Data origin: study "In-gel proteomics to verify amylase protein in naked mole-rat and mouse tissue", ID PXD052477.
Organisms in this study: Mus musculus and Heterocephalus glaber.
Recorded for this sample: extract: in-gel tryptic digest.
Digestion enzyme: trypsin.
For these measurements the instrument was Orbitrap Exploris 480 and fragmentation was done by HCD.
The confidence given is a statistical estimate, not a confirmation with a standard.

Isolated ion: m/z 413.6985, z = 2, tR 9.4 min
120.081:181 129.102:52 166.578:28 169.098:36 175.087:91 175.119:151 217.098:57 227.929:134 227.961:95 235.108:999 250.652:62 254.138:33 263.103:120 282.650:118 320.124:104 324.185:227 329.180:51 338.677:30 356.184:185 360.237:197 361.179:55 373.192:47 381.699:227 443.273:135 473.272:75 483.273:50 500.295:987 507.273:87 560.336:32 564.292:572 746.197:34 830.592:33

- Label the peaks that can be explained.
    175.119 y1
  360.237 y3
  507.273 y4
  254.138 y4 2+
  564.292 y5
  282.650 y5 2+
  356.184 y6 2+
  263.103 b2
  320.124 b3
  443.273 y4-CH4SO
  500.295 y5-CH4SO
  250.652 y5-CH4SO 2+
  324.185 y6-CH4SO 2+
  235.108 a2
  381.699 precursor-CH4SO 2+
  120.081 Imm-F

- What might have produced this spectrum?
  DFGM[Oxidation]GKR (confident)

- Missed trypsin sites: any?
  Yes; the enzyme missed 1, after K6.

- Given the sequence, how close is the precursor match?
  From the calculated m/z, 413.6974, an error of +2.6 ppm follows.

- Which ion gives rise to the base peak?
  You are looking at a2 at m/z 235.108, which corresponds to the first 2 residues (DF), charge 1+, minus CO.